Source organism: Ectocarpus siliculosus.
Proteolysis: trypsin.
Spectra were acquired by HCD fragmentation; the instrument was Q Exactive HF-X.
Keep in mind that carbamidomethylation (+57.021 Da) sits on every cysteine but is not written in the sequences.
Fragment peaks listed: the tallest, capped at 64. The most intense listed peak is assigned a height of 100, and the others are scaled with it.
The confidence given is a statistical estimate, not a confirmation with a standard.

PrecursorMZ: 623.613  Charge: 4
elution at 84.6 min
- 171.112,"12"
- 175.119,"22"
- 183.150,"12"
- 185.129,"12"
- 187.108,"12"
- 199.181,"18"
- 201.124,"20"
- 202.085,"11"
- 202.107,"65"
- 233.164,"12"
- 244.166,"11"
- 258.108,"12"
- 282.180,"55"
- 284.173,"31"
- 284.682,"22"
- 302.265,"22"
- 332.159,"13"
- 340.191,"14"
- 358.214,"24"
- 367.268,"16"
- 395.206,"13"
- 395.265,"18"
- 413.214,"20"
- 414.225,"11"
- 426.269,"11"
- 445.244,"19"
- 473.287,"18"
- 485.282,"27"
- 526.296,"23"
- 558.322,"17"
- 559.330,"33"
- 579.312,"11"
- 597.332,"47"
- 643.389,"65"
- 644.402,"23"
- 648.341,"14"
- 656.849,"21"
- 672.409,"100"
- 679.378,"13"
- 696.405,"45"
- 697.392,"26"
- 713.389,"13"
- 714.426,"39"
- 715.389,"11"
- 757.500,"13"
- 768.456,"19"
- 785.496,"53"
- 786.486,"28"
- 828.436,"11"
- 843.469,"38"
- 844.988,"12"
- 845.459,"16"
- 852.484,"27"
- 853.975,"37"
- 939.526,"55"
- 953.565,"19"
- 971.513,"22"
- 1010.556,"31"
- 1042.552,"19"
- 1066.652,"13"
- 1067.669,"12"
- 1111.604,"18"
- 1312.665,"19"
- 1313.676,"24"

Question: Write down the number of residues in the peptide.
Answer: 24 residues long.

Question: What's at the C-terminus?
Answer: It is lysine (K).

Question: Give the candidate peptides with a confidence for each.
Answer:
1. KVSPFLIPALISNTASGVVAIEHK [confident, 99%]

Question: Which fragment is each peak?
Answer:
y(2): 284.17
y(3): 413.21
y(4): 526.30
y(5): 597.33
y(6): 696.41
y(8): 852.48
y(9): 939.53
y(10): 1010.56
y(11): 1111.60
y(13): 1312.67
y(13)^2: 656.85
y(14)^2: 713.39
y(17)^2: 853.98
b(5): 559.33
b(6): 672.41
b(7): 785.50
b(9): 953.57
b(10): 1066.65
y(3)-H2O: 395.21
y(6)-NH3: 679.38
y(6)-NH3^2: 340.19
y(13)-NH3^2: 648.34
y(17)-NH3^2: 845.46
b(7)-NH3: 768.46
a(7): 757.50
int VA: 171.11
int AL: 185.13
int VS: 187.11
int IS: 201.12
int IPA: 282.18
int SPF: 332.16
int PFL: 358.21
int LIPA: 395.27
int SPFL: 445.24
y(13) iso1: 1313.68

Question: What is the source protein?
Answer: Nodulation protein E (KAS, D8LRQ2), residues 196 to 219.

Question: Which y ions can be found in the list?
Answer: y2, y3, y4, y5, y6, y8, y9, y10, y11, y13, y14 and y17.

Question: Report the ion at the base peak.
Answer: The signal at m/z 672.409 is annotated b(6): the first 6 residues (KVSPFL), charge 1+.